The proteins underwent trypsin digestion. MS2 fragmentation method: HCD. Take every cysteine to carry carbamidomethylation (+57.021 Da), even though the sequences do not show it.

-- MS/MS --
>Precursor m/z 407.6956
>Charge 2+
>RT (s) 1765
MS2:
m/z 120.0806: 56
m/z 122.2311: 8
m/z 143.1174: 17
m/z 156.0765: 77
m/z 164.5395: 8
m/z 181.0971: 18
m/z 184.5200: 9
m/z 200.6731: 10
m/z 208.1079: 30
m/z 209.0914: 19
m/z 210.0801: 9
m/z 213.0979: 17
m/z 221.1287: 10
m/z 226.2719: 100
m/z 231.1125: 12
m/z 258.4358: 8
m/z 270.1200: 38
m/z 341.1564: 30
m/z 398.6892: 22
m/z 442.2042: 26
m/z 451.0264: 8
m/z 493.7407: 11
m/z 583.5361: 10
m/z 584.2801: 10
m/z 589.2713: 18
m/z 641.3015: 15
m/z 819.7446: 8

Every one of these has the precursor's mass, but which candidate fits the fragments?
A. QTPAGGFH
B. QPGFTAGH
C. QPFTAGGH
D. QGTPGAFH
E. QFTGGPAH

The answer is QPFTAGGH, option C. Matched ions (b and y): 1 for A, 3 for B, 6 for C, 1 for D and 1 for E.

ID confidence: almost certain, 99%
Fragment ions: immonium F at 120.0806, y1 at 156.0765, b2-H2O at 208.1079, b2-NH3 at 209.0914, y2 at 213.0979, y3 at 270.1200, y4 at 341.1564, p-H2O 2+ at 398.6892, y5 at 442.2042, b6-H2O at 584.2801, y6 at 589.2713, b7-H2O at 641.3015